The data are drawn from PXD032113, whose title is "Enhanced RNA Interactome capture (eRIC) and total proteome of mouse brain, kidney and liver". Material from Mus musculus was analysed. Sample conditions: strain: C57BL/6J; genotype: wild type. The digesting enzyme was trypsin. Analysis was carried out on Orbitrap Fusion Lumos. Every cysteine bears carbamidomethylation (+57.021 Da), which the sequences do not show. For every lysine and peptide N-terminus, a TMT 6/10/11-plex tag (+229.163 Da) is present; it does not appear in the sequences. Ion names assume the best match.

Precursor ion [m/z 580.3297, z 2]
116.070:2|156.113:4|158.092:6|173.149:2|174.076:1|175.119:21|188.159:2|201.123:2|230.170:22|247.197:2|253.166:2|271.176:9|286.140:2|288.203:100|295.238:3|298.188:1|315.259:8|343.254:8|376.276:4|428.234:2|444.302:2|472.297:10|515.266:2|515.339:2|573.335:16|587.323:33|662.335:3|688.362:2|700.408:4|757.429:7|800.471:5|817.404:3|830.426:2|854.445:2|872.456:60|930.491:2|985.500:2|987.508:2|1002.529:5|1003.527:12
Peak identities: y1-NH3 (158.092) | y1 (175.119) | intact tag (230.170) | y2-NH3 (271.176) | internal DLG (286.140) | y2 (288.203) | a1 (315.259) | b1 (343.254) | a2 (444.302) | b2 (472.297) | y5 (573.335) | b3 (587.323) | y6 (688.362) | b4 (700.408) | b5 (757.429) | y7 (817.404) | b6-H2O (854.445) | b6 (872.456)
Assignment: LEDLGDLR, 99%
PTMs: only the fixed ones; Calculated monoisotopic mass: 1158.6447 Da; Precursor error: +0.1 ppm; Protein match: Protein Hook homolog 3 (Hook3, Q8BUK6); Location: 327-334; Neutral mass: 1158.645 Da; Residues the ladder does not order: none